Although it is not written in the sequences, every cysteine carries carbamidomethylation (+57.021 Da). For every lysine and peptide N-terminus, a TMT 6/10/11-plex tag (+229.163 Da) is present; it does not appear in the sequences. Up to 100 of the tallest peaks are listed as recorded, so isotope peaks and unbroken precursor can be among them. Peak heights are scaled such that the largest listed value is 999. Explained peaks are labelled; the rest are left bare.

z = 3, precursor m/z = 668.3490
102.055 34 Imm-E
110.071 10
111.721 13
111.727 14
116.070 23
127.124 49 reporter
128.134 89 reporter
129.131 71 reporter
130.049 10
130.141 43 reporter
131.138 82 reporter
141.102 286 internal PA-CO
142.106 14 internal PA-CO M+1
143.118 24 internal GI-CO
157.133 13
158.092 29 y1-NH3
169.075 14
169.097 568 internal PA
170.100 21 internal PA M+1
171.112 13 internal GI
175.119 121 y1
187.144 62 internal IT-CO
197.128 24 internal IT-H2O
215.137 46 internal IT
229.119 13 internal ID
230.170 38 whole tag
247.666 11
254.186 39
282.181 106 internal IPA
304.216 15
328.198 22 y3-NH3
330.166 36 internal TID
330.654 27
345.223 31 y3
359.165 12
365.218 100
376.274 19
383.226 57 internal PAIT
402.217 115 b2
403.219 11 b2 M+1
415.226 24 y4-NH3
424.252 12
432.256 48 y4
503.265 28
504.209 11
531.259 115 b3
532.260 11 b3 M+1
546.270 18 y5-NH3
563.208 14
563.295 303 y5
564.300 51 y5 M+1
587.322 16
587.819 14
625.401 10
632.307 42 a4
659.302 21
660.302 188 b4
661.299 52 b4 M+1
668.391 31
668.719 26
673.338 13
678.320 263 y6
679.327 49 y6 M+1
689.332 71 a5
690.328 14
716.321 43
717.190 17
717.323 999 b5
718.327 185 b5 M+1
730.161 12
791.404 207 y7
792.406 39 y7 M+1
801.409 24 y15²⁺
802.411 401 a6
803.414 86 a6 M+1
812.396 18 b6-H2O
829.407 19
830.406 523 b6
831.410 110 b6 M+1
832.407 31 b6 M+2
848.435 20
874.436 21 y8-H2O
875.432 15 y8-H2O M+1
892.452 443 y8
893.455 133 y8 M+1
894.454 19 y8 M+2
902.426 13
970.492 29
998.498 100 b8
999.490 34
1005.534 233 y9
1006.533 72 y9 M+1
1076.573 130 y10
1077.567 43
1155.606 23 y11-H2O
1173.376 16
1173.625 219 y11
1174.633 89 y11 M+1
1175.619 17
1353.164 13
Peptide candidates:
#1 GDEEGIPAITIDMSGLR (99%)
Chemical formula: C82[13C]4H144N21[15N]O30S
Explained intensity: 90%
Bonds covered: 14 of 16
Protein match: Lymphocyte cytosolic protein 1 (LCP1, A0A8V0XLM7)
Neutral mass: 2002.025 Da

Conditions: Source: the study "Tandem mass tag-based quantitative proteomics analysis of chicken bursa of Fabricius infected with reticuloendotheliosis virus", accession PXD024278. The specimen is from Gallus gallus. Sample details: strain: specific-pathogen-free chicken; material: bursa of Fabricius; fraction: 5. Proteolytic enzyme: trypsin. For these measurements the instrument was Q Exactive Plus and fragmentation was done by HCD.